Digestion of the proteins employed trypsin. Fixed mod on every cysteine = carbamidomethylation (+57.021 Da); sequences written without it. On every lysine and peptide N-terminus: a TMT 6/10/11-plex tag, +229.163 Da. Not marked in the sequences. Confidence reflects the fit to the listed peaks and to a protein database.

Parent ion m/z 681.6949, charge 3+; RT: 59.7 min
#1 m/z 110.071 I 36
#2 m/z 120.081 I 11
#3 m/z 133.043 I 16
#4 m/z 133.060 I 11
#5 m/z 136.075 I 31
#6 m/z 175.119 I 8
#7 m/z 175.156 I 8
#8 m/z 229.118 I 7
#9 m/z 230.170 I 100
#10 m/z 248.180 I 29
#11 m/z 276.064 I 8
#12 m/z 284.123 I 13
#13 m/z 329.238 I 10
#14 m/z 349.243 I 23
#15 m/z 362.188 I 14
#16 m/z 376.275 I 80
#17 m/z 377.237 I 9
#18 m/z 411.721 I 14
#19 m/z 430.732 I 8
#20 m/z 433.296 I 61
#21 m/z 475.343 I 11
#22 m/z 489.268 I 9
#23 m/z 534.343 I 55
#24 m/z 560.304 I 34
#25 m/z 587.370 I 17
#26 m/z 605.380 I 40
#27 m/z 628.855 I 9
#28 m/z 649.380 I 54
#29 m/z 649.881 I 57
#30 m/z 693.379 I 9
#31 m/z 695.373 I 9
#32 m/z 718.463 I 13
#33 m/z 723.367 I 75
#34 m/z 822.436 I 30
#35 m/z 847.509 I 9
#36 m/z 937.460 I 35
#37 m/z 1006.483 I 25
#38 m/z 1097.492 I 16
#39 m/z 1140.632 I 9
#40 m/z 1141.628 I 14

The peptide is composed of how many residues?
Peptide length = 14 residues.

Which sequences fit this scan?
  VCAYVDCVELATGK - almost certain, 99%

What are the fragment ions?
133.043 immonium C(cam) | 136.075 immonium Y | 229.118 VE internal | 230.170 tag ion | 276.064 DC internal | 329.238 b1+ | 376.275 y1+ | 433.296 y2+ | 489.268 b2+ | 534.343 y3+ | 560.304 b3+ | 587.370 y4-H2O+ | 605.380 y4+ | 695.373 a4+ | 718.463 y5+ | 723.367 b4+ | 822.436 b5+ | 847.509 y6+ | 937.460 b6+ | 1097.492 b7+

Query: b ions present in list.
b1, b2, b3, b4, b5, b6 and b7.

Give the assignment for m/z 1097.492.
Ion b7+ is the peak at m/z 1097.492: the first 7 residues (VCAYVDC), charge 1+.

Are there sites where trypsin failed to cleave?
No missed cleavages.